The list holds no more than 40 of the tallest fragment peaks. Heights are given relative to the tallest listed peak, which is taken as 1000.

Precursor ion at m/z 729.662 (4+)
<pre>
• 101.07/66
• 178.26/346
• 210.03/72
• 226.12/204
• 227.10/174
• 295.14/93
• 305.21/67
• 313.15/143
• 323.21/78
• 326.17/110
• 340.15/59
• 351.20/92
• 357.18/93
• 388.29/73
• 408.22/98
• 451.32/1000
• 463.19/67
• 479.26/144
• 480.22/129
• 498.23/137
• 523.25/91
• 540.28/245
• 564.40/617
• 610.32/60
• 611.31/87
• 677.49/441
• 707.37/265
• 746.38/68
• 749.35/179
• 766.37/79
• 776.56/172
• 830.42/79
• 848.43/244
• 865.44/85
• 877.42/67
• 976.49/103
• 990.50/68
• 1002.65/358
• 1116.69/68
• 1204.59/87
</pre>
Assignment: QQGPSPPGVQLDVAPQSLNPEVLLK(+304.21), 0.90
Modifications: a TMTpro tag on K25; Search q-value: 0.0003; Protein's organism: Mus musculus; Order not shown by the fragments: Q1-S5, P6-G8, L11-D12, V13-L18, P20-E21
What each peak is:
* 451.32 = y1+
* 564.40 = y2+
* 677.49 = y3+
* 776.56 = y4+
* 1002.65 = y6+
* 1116.69 = y7+
* 498.23 = b5+
* 749.35 = b8+
* 848.43 = b9+
* 976.49 = b10+
* 1204.59 = b12+
* 480.22 = b5-H2O+
* 830.42 = b9-H2O+
* 101.07 = a1+
* 226.12 = int. PQ
* 227.10 = int. PE
* 295.14 = int. PQS-H2O
* 313.15 = int. PQS
* 326.17 = int. PEV
* 351.20 = int. PPGV
* 357.18 = int. QLD
* 479.26 = int. PPGVQ
* 540.28 = int. PQSLN
* 610.32 = int. PGVQLD
* 305.21 = tag ion

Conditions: This one is from Mus musculus. Recorded for this sample: material: heart. Protease for the digest: trypsin. The spectra come from Orbitrap Fusion Lumos, and fragmentation was by HCD.